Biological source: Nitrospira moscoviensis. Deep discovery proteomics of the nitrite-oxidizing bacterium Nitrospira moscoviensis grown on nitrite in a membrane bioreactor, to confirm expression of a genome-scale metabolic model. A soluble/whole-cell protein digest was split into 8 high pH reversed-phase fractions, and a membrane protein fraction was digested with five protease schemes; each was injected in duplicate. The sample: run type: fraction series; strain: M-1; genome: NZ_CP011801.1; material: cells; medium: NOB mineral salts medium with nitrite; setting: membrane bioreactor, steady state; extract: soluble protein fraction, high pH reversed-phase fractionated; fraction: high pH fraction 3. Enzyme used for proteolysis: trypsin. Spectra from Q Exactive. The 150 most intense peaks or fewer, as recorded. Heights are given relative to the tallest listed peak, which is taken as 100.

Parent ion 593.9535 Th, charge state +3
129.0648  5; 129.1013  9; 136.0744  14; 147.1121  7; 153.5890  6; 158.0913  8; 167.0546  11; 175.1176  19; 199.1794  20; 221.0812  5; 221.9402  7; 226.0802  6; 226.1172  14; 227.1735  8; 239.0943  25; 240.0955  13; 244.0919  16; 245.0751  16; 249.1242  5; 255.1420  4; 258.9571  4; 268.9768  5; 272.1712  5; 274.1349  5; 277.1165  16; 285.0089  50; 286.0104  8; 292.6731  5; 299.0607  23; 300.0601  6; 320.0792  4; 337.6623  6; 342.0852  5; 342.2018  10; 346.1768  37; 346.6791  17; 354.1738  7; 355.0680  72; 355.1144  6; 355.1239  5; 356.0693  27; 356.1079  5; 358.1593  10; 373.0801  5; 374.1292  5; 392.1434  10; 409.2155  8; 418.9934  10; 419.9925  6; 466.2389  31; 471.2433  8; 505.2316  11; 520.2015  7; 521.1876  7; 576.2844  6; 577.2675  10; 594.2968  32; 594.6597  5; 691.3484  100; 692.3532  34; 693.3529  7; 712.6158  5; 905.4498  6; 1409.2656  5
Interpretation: ILDEFEQDVPQGAYR (very high)
Mods: none; Bond coverage: 8 of 14; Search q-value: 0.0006; Protein: Gamma-glutamylcyclotransferase (NITMOv2_1740, A0A0K2GB37); Protein positions: 73-87; Organism: Nitrospira moscoviensis; Order taken from the database: F5-Q7, D8-V9, P10-Q11, A13-Y14
Peak identities: 691.3484 y6; 346.1768 y6 2+; 692.3532 y6 isotope; 466.2389 y4; 199.1794 a2; 175.1176 y1; 346.6791 y6 2+ isotope; 136.0744 Y immonium; 577.2675 y5-NH3; 392.1434 DEF internal; 342.2018 b3; 358.1593 LDE internal; 471.2433 b4; 158.0913 y1-NH3; 227.1735 b2; 409.2155 y3; 354.1738 PQGA internal; 521.1876 DEFE internal; 520.2015 FEQD internal; 693.3529 y6 2nd isotope; 905.4498 y8; 337.6623 y6-NH3 2+